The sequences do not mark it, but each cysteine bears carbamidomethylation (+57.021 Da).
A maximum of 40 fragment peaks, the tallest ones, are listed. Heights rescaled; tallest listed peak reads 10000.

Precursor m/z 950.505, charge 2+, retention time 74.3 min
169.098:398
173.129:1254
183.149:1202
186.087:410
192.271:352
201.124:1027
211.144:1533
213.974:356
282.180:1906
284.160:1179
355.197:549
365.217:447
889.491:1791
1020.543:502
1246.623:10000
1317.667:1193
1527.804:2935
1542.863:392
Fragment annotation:
169.098 internal AP
173.129 a2
183.149 internal PL-CO
201.124 b2
211.144 internal PL
282.180 internal APL
284.160 b3-H2O
355.197 b4-H2O
889.491 y8
1246.623 y11
1317.667 y12
1527.804 y14
Sequences that fit:
* TVTAPLAPEMPVAGYQVR, probability 0.90
Modified residues: none | Molecular formula: C85H138N22O25S | Explained intensity: 91% | Bond coverage: 5 of 17 | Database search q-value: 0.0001 | Order not shown by the fragments: T1-V2, T3-A4, P5-L6, P8-M10, P11-R18

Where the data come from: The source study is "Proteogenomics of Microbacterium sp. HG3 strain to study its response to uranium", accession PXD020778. Organism of origin: Microbacterium sp. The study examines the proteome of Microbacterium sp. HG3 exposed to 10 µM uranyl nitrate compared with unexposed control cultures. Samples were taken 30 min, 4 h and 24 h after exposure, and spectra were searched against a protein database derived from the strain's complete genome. Sample conditions: strain: HG3. Enzymatic digestion was performed using trypsin. Analysis was carried out on Q Exactive HF.